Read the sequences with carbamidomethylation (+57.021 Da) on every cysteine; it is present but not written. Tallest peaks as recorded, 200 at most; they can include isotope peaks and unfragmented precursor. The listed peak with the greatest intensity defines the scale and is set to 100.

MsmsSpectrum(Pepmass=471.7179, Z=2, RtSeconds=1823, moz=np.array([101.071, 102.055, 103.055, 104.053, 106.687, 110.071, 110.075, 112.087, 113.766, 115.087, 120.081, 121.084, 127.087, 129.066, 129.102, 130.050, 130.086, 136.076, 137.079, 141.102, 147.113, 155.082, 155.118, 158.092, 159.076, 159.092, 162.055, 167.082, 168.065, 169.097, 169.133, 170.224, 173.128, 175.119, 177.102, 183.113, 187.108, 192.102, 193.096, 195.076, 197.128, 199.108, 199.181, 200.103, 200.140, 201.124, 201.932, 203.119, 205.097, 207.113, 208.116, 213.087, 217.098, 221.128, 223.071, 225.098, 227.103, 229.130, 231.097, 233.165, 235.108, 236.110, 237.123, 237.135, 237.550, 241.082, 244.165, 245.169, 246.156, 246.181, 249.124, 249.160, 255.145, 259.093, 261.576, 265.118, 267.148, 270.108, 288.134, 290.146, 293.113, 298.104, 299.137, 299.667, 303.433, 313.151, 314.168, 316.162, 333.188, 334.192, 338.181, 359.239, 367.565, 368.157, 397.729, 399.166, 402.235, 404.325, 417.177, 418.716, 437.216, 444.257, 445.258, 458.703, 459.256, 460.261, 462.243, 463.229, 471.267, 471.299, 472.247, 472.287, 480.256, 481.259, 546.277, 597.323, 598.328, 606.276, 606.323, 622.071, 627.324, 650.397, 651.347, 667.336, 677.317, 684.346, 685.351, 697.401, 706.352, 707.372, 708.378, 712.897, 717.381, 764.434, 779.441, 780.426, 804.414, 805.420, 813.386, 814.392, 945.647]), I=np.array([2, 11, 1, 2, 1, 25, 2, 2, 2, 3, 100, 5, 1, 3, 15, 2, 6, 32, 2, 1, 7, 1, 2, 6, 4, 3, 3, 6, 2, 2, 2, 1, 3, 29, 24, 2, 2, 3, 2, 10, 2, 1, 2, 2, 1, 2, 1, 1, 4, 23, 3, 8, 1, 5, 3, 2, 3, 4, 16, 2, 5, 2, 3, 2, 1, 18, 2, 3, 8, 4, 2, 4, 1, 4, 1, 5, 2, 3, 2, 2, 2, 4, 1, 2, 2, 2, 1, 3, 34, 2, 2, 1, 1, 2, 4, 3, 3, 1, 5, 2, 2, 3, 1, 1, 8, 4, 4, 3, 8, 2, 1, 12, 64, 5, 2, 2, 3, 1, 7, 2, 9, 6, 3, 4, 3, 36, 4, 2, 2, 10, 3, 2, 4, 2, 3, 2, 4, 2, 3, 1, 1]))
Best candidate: EEGFFSAR (confident)
Modifications: none
Molecular formula: C42H59N11O14
Monoisotopic mass: 941.4243 Da
Cleavages seen: 7 of 7
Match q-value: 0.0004
Observed mass: 941.421 Da
Ions assigned:
  175.119 y1 +R
  246.156 y2 +A
  333.188 y3 +S
  480.256 y4 +F
  627.324 y5 +F
  314.168 y5++
  684.346 y6 +G
  813.386 y7 +E
  259.093 b2 +EE
  158.092 y1-NH3
  229.130 y2-NH3
  316.162 y3-NH3
  462.243 y4-H2O
  463.229 y4-NH3
  241.082 b2-H2O
  298.104 b3-H2O
  102.055 a1
  231.097 a2
  159.076 int SA
  177.102 int GF-CO
  205.097 int GF
  207.113 int FS-CO
  217.098 int FS-H2O
  235.108 int FS
  112.087 immonium R-NH3
  120.081 immonium F
  121.084 immonium F iso1
  208.116 int FS-CO iso1
  236.110 int FS iso1
  334.192 y3 iso1
  481.259 y4 iso1
  685.351 y6 iso1
  814.392 y7 iso1

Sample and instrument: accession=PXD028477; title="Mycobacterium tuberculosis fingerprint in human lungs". Species in the dataset: Homo sapiens and Mycobacterium tuberculosis H37Rv. Digestion of the proteins employed trypsin. Which instrument? Q Exactive HF-X.